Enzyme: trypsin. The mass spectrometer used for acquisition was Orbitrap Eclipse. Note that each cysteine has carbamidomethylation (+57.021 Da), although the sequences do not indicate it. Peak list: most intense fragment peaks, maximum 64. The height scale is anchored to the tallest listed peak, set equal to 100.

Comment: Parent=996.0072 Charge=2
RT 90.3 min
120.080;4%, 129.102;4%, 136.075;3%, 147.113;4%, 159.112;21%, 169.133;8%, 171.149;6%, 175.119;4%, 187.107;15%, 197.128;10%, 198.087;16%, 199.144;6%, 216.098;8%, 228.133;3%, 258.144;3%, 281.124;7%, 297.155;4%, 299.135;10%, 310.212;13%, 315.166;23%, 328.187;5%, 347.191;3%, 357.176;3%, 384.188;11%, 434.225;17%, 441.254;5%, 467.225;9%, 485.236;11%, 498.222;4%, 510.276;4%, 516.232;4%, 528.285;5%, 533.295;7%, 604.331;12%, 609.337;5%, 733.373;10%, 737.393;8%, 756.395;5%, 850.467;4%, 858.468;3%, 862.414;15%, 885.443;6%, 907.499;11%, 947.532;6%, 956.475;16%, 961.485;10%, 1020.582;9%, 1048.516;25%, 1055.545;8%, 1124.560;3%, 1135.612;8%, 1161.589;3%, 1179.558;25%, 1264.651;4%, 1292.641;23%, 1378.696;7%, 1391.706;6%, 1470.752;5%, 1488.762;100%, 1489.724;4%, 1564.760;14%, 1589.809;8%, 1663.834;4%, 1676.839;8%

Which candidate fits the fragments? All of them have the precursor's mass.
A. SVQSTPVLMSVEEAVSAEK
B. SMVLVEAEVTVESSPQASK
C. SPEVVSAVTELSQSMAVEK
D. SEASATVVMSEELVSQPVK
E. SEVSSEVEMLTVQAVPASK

A, namely SVQSTPVLMSVEEAVSAEK. Count the b and y ions that match: 17 for A, 1 for B, 1 for C, 1 for D and 1 for E.

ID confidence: 99%
Peak assignments:
  147.113 y1+
  347.191 y3+
  434.225 y4+
  533.295 y5+
  604.331 y6+
  733.373 y7+
  862.414 y8+
  961.485 y9+
  1048.516 y10+
  1179.558 y11+
  1292.641 y12+
  1391.706 y13+
  1488.762 y14+
  1589.809 y15+
  1676.839 y16+
  187.107 b2+
  315.166 b3+
  129.102 y1-H2O+
  258.144 y2-H2O+
  1470.752 y14-H2O+
  297.155 b3-H2O+
  384.188 b4-H2O+
  485.236 b5-H2O+
  159.112 a2+
  169.133 internal-PV-CO
  197.128 internal-PV
  198.087 internal-QS-H2O
  216.098 internal-QS
  228.133 internal-VQ
  310.212 internal-PVL
  441.254 internal-PVLM
  528.285 internal-PVLMS
Apparently also in the isolation window: VVEVGENEDLGLSSAFGLR/2 at m/z 996.01, with y1+ 175.119, b2+ 199.144, b3+ 328.187, y7+ 737.393, y9+ 907.499, y10+ 1020.582, y11+ 1135.612, y12+ 1264.651, y13+ 1378.696, y15+ 1564.760, y16+ 1663.834